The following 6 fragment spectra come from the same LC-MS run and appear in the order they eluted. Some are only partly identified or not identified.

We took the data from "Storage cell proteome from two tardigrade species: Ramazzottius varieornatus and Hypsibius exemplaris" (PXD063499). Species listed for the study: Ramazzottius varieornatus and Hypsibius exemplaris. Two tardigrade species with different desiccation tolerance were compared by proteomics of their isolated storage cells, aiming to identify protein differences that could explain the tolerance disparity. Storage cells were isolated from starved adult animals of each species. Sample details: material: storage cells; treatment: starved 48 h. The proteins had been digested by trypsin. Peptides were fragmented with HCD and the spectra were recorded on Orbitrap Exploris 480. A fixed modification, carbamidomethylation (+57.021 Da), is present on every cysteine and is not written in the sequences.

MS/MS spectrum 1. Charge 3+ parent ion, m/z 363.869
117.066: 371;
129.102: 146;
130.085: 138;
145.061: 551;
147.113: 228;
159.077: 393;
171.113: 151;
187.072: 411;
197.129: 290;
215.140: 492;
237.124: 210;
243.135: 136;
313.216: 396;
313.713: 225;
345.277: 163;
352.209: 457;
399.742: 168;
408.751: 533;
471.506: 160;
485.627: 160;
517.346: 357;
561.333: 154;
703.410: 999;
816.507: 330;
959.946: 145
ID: SGELGETLRK (0.90)
Mods: none
Bonds covered: 5 of 9
What each peak is:
* 147.113 = y1+
* 517.346 = y4+
* 703.410 = y6+
* 352.209 = y6++
* 408.751 = y7++
* 145.061 = b2+
* 129.102 = y1-H2O+
* 130.085 = y1-NH3+
* 399.742 = y7-H2O++
* 117.066 = a2+
* 159.077 = internal GE-CO
* 171.113 = internal LG
* 187.072 = internal GE
* 197.129 = internal TL-H2O
* 215.140 = internal TL
* 243.135 = internal EL

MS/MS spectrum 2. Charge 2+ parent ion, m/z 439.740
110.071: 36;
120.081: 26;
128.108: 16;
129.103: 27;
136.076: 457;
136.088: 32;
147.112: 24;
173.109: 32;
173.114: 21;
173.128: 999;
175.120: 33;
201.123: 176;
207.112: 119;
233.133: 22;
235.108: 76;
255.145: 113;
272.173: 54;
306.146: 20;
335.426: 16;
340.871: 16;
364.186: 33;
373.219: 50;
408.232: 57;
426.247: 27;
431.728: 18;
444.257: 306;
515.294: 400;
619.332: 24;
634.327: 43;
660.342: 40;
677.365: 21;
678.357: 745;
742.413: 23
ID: SIYAATPR (0.98)
Mods: none
Bonds covered: 6 of 7
What each peak is:
* 175.120 = y1+
* 272.173 = y2+
* 373.219 = y3+
* 444.257 = y4+
* 515.294 = y5+
* 678.357 = y6+
* 201.123 = b2+
* 364.186 = b3+
* 255.145 = y2-NH3+
* 426.247 = y4-H2O+
* 660.342 = y6-H2O+
* 173.128 = a2+
* 207.112 = internal YA-CO
* 235.108 = internal YA
* 306.146 = internal YAA
* 136.076 = imm(Y)

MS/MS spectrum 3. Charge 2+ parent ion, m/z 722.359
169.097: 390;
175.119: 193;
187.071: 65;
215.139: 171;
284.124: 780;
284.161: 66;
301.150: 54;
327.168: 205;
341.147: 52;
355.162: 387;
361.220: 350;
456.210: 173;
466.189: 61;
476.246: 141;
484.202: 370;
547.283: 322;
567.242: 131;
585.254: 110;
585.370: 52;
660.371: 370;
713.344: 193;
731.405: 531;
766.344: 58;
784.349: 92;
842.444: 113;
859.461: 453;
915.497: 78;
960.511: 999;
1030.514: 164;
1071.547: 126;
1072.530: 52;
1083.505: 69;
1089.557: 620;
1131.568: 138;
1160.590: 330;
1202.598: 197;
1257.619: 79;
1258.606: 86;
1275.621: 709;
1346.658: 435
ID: none found

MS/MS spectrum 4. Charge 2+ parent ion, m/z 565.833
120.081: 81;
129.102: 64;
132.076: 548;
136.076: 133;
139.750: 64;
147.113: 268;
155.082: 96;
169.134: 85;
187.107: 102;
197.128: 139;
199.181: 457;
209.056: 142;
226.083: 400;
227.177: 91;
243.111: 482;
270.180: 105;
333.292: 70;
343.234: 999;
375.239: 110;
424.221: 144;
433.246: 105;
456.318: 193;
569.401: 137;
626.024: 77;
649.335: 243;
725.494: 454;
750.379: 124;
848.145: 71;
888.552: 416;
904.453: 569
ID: NQYGVIIPVK (0.98)
Mods: none
Bonds covered: 6 of 9
What each peak is:
* 147.113 = y1+
* 343.234 = y3+
* 456.318 = y4+
* 569.401 = y5+
* 725.494 = y7+
* 888.552 = y8+
* 243.111 = b2+
* 129.102 = y1-H2O+
* 226.083 = b2-NH3+
* 169.134 = internal PV-CO
* 197.128 = internal PV
* 199.181 = internal II-CO
* 227.177 = internal II
* 270.180 = internal GVI
* 433.246 = internal YGVI
* 136.076 = imm(Y)

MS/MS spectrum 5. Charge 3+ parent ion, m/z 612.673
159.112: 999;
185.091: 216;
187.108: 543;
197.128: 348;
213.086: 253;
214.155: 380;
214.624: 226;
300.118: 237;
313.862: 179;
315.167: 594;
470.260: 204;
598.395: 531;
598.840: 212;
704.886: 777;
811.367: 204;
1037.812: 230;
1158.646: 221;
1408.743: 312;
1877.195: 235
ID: SVQIPDSFNIHPQLLK (0.90)
Mods: none
Bonds covered: 5 of 15
What each peak is:
* 598.395 = y5+
* 598.840 = y10++
* 1408.743 = y12+
* 704.886 = y12++
* 187.108 = b2+
* 315.167 = b3+
* 159.112 = a2+
* 185.091 = internal PD-CO
* 213.086 = internal PD
* 300.118 = internal PDS

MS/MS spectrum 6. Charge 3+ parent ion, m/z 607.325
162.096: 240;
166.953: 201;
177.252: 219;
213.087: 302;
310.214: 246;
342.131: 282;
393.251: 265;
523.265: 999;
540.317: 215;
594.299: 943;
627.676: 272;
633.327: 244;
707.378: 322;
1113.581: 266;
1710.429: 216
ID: LPVITFTPDEIAYQGR (0.90)
Mods: none
Bonds covered: 4 of 15
What each peak is:
* 523.265 = y4+
* 594.299 = y5+
* 707.378 = y6+
* 310.214 = b3+
* 1113.581 = b10+
* 213.087 = internal PD
* 342.131 = internal PDE